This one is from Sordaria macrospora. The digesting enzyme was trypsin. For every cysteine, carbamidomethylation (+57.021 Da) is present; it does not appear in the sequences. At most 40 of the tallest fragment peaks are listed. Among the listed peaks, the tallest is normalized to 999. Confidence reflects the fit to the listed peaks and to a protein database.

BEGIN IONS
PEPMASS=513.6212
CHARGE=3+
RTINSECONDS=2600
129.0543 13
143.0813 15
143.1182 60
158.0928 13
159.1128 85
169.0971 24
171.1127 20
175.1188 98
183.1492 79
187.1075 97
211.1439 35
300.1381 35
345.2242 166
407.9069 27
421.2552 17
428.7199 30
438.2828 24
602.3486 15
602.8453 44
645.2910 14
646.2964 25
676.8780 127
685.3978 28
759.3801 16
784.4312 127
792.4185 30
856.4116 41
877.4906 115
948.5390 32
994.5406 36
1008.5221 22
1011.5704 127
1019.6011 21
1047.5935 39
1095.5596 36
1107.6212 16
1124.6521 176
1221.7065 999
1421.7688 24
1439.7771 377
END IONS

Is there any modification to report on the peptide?
No modification to report.

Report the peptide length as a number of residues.
Number of residues: 14.

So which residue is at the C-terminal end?
Residue: arginine (R).

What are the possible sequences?
VSMPLARPLNDAVR
Reliability: near certain
Competing matches: none in contention

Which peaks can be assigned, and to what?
{"internal-AV-CO": 143.1182, "y1-NH3": 158.0928, "a2": 159.1128, "b2-H2O": 169.0971, "internal-AV": 171.1127, "y1": 175.1188, "internal-PL-CO": 183.1492, "b2": 187.1075, "internal-PL": 211.1439, "b3-H2O": 300.1381, "y3": 345.2242, "y11+++": 407.9069, "internal-PLAR": 438.2828, "y11-H2O++": 602.3486, "y11-NH3++": 602.8453, "y12++": 676.8780, "y7": 784.4312, "b9-NH3": 948.5390, "y9-NH3": 994.5406, "y9": 1011.5704, "y10-NH3": 1107.6212, "y10": 1124.6521, "y11": 1221.7065, "y13-H2O": 1421.7688, "y13": 1439.7771}